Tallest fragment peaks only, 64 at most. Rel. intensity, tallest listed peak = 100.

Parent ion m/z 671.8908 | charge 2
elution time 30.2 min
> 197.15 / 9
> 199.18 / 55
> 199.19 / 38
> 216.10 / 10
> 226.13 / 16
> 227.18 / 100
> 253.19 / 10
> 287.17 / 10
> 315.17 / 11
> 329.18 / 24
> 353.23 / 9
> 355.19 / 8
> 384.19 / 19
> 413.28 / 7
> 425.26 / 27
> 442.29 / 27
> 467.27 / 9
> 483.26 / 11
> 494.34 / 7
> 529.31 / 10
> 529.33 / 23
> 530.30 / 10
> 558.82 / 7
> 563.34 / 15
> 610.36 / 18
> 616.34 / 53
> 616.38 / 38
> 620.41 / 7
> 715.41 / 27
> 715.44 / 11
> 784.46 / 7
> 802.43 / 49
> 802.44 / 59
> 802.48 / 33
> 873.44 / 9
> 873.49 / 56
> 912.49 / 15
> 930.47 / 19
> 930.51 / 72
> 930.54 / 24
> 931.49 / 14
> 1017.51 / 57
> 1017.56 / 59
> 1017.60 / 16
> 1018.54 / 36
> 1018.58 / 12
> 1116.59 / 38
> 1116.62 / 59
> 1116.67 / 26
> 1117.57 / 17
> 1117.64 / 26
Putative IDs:
  IIVSGASVSSPVAR | 99%
Mods: none; Calculated monoisotopic mass: 1341.7616 Da; Share of listed intensity explained: 50%; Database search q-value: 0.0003
Fragment ions: b2 at 227.18, y10 at 930.51, y8 at 802.44, y11 at 1017.51, y9 at 873.49, a2 at 199.18, y6 at 616.34, y12 at 1116.59, y4 at 442.29, y7 at 715.41, y4-NH3 at 425.26, b7-H2O at 610.36, y10-H2O at 912.49, internal VSGA at 315.17, internal SGA at 216.10, y5 at 529.31, internal SPVA at 355.19, b4 at 413.28, y12^2+ at 558.82, y8-H2O at 784.46

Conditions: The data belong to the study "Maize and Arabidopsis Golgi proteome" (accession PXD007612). Species listed for the study: Arabidopsis thaliana and Zea mays. Proteolytic enzyme: trypsin. The mass spectrometer was TripleTOF 5600.